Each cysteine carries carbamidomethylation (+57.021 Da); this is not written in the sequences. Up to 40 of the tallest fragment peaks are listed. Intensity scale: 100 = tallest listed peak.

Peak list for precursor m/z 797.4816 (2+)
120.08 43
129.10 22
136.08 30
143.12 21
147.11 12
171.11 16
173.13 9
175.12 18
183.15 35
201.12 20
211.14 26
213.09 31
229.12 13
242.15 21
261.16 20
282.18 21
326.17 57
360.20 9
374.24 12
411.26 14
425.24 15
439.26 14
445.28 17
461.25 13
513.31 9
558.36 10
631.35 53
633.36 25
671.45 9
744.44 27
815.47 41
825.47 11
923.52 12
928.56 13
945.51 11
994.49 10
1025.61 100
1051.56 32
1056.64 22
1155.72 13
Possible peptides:
- LPDLVNSAILLALNK, very strong
PTMs: none
Chemical formula: C73H128N18O21
Calculated monoisotopic mass: 1592.9501 Da
Matched intensity: 33%
Backbone bonds with an ion: 10 of 14
Taxon: Mus musculus
Observed mass: 1592.949 Da
Order not fixed by the main ion series: L1-P2, N6-I9
Annotated peaks:
y1-H2O: 129.10
y1: 147.11
a2: 183.15
b2: 211.14
y2: 261.16
b3: 326.17
y3: 374.24
internal PDLV: 425.24
b4: 439.26
y4: 445.28
y5: 558.36
y6: 671.45
b9: 923.52
y10: 1056.64
y11: 1155.72
Likely co-fragmented peptide: GIAYVEFVDVSSVPLAIGLTGQR, charge 3, m/z 797.77; its peaks: b2 171.11, y1 175.12, b3 242.15, y4 461.25, y6 631.35, y7 744.44, y8 815.47, y9 928.56, b9 994.49, y10 1025.61

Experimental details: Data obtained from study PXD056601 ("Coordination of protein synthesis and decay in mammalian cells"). organism=Mus musculus. Enzyme: trypsin. Spectra from Orbitrap Exploris 480, fragmentation method HCD.